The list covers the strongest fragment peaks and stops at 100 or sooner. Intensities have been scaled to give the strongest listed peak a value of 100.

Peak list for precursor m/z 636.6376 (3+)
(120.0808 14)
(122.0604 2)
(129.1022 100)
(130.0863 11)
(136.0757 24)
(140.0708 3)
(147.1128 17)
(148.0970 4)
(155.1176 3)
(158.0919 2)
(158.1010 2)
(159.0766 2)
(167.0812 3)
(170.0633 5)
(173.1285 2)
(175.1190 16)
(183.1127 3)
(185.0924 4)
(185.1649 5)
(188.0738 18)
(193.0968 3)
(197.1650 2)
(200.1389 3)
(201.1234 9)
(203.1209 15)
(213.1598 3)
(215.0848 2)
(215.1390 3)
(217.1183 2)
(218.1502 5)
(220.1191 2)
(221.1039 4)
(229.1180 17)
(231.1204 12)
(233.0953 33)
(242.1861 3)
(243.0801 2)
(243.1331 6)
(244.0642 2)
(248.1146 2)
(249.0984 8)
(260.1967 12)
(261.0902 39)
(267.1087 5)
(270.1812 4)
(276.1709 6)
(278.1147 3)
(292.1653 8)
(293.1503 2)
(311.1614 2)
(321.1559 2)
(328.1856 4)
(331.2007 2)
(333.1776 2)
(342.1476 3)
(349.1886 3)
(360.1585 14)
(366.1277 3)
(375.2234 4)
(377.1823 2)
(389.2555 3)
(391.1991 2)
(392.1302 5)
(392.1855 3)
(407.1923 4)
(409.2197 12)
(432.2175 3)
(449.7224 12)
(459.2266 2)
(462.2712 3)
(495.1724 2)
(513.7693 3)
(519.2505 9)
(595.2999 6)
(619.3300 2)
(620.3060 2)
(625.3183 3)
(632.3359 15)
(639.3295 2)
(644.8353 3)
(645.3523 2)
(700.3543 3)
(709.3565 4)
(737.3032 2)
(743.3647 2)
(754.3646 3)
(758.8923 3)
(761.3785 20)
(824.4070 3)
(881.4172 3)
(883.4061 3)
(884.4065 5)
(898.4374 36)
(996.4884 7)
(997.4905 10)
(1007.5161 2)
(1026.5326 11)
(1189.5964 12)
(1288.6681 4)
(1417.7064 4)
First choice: MEMVEVYKHELSQER
Confidence: near certain, 99%
Close rivals: none
Modifications: none
Molecular formula: C81H130N22O27S2
Calculated monoisotopic mass: 1906.8917 Da
Precursor error: -0.4 ppm
Share of listed intensity explained: 41%
Bonds covered: 12 of 14
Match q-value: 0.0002
Protein: DUF4139 domain-containing protein (TDE_1089, Q73NR3)
Species: Treponema denticola
Observed mass: 1906.891 Da
Assigned peaks: 136.0757 [Y immonium], 158.0919 [y1-17], 175.1190 [y1], 233.0953 [a2], 243.0801 [b2-18], 261.0902 [b2], 328.1856 [VEV internal], 342.1476 [EMV-18 internal], 360.1585 [EMV internal], 392.1302 [b3], 432.2175 [y3], 449.7224 [y7^2], 459.2266 [MVEV internal], 513.7693 [y8^2], 519.2505 [y4], 595.2999 [y9^2], 632.3359 [y5], 644.8353 [y10^2], 700.3543 [y11-18^2], 709.3565 [y11^2], 743.3647 [y6-18], 758.8923 [y12^2], 761.3785 [y6], 824.4070 [y13^2], 881.4172 [y7-17], 898.4374 [y7], 1026.5326 [y8], 1189.5964 [y9], 1288.6681 [y10], 1417.7064 [y11]

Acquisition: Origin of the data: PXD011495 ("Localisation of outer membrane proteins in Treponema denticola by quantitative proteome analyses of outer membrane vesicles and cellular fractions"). The sample was sourced from Treponema denticola ATCC 35405. The sample: strain: ATCC 35405. The protease used was trypsin. Acquisition instrument: Q Exactive.